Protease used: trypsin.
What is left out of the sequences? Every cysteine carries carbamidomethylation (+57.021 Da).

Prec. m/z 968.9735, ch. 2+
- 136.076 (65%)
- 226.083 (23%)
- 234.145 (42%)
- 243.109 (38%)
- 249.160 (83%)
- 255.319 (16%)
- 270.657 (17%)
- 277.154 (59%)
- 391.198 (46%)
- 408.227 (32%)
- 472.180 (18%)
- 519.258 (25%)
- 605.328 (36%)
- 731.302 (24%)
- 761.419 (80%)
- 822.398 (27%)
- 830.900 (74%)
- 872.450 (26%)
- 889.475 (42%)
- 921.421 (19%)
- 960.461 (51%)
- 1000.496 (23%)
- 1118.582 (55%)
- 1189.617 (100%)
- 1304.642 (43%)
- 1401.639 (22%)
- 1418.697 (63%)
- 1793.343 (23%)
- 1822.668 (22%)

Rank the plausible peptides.
YLNQNDATQQGVNEKSK, 99%

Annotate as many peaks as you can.
136.076 (immonium Y); 234.145 (y2+); 243.109 (int(NQ)); 249.160 (a2+); 277.154 (b2+); 391.198 (b3+); 472.180 (int(NQND)); 519.258 (b4+); 605.328 (y5+); 731.302 (b6-NH3+); 761.419 (y7+); 830.900 (y15++); 872.450 (y8-NH3+); 889.475 (y8+); 960.461 (precursor-NH3++); 1000.496 (y9-NH3+); 1118.582 (y10+); 1189.617 (y11+); 1304.642 (y12+); 1418.697 (y13+)

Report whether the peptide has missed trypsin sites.
1; cleavage was missed after K15.

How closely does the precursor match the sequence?
The error is +2.0 ppm relative to the theoretical m/z of 968.9716.

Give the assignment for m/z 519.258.
For m/z 519.258, the assignment is b4+: the first 4 residues (YLNQ), charge 1+.

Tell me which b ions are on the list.
b2, b3 and b4.